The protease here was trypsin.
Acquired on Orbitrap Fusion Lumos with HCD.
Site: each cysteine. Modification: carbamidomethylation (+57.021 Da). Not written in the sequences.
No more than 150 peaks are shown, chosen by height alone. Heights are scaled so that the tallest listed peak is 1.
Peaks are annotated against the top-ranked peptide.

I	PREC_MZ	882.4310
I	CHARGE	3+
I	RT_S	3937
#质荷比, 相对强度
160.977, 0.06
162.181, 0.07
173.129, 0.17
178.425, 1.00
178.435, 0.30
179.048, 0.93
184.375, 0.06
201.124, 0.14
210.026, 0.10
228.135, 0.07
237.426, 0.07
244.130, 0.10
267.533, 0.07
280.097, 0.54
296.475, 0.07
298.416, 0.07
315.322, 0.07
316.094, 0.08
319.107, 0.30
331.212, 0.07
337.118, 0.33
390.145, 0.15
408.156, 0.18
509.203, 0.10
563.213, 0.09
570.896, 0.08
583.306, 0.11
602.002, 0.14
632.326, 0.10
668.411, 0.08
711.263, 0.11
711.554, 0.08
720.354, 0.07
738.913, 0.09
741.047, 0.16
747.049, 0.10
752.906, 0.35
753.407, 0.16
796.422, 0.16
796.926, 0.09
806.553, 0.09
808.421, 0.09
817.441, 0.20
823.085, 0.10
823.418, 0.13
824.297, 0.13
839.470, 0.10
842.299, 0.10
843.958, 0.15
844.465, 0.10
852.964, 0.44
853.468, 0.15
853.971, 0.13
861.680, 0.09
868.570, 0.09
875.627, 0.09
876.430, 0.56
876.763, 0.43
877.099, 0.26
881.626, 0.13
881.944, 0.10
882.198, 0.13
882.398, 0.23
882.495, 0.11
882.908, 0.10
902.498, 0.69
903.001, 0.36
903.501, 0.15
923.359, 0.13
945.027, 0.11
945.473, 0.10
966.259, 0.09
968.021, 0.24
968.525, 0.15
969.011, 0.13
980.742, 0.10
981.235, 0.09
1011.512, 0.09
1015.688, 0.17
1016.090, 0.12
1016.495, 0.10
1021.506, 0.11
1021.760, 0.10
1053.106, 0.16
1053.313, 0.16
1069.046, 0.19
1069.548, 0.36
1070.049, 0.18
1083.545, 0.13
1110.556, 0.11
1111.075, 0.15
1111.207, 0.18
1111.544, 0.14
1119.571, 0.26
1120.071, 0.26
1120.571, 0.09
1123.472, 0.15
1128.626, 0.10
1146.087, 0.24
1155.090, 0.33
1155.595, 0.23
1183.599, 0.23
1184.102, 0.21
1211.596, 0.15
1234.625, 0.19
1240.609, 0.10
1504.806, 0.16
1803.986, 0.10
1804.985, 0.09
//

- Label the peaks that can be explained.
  [(179.048, "y1 +C"), (280.097, "y2 +T"), (337.118, "y3 +G"), (408.156, "y4 +A"), (509.203, "y5 +T"), (711.263, "y7 +SD"), (842.299, "y8 +M"), (201.124, "b2 +TV"), (632.326, "b6"), (817.441, "b8 +GK"), (1128.626, "b11 +PTL"), (1504.806, "b14 +YNV"), (752.906, "b14²⁺"), (796.422, "b15²⁺ +S"), (852.964, "b16²⁺ +L"), (1803.986, "b17 +V"), (902.498, "b17²⁺"), (968.021, "b18²⁺ +M"), (1069.046, "b20²⁺ +SD"), (1119.571, "b21²⁺ +T"), (1155.090, "b22²⁺ +A"), (1183.599, "b23²⁺ +G"), (319.107, "y3-H2O"), (390.145, "y4-H2O"), (824.297, "y8-H2O"), (923.359, "y9-H2O"), (1123.472, "y11-H2O"), (843.958, "b16-H2O²⁺"), (1110.556, "b21-H2O²⁺"), (1146.087, "b22-H2O²⁺"), (173.129, "a2"), (876.430, "p-H2O³⁺"), (244.130, "int(DK)"), (753.407, "b14²⁺ 13C"), (796.926, "b15²⁺ 13C"), (844.465, "b16-H2O²⁺ 13C"), (853.468, "b16²⁺ 13C"), (853.971, "b16²⁺ 13C2"), (876.763, "p-H2O³⁺ 13C"), (877.099, "p-H2O³⁺ 13C2"), (903.001, "b17²⁺ 13C"), (903.501, "b17²⁺ 13C2"), (968.525, "b18²⁺ 13C"), (1069.548, "b20²⁺ 13C"), (1070.049, "b20²⁺ 13C2"), (1120.071, "b21²⁺ 13C"), (1120.571, "b21²⁺ 13C2"), (1155.595, "b22²⁺ 13C"), (1184.102, "b23²⁺ 13C"), (1804.985, "b17 13C")]

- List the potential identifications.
  TVDKSTGKPTLYNVSLVMSDTAGTC
Certainty: firm

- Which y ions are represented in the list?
  y1, y2, y3, y4, y5, y7 and y8.

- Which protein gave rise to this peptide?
  Immunoglobulin mu heavy chain (P0DOX6), residues 551 to 575.

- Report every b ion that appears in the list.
  b2, b6, b8, b11, b14, b15, b16, b17, b18, b20, b21, b22 and b23.

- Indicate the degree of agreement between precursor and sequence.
  The computed m/z is 882.4314; the error is therefore -0.5 ppm.